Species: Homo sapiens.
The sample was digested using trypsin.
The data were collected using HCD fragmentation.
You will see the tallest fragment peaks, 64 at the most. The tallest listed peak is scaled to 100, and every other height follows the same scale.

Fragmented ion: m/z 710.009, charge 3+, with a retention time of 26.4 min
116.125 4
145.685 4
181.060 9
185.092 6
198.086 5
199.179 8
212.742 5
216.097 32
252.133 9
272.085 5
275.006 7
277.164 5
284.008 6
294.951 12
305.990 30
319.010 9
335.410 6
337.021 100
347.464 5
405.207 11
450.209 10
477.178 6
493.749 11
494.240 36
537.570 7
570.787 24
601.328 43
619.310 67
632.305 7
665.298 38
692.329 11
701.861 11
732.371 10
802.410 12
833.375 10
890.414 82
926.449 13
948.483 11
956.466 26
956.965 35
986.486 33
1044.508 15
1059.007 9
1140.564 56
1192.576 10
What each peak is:
ion	m/z
y4	405.21
y6 +PV	601.33
y8 +SN	802.41
y10 +PS	986.49
y10^2	493.75
y12 +PG	1140.56
y12^2	570.79
y13^2 +P	619.31
y20^2	956.47
b2 +SQ	216.10
b6	665.30
b8 +PA	833.38
b9 +G	890.41
b10^2 +P	494.24
b2-18	198.09
int. PS	185.09
int. GPP	252.13
int. PNHT	450.21
y20^2 iso1	956.97
Rank 1: SQPNHTPAGPPGPSSNPVSNGK picked at isotope +1, 0.90
Modified residues: none
Formula: C89H139N29O32
Calculated monoisotopic mass: 2126.0141 Da
Intensity explained: 63%
Bonds covered: 9 of 21
Source protein: SOSS complex subunit B1 (NABP2, Q9BQ15)
Protein positions: 182-203
Precursor neutral mass: 2127.005 Da (M+1 peak)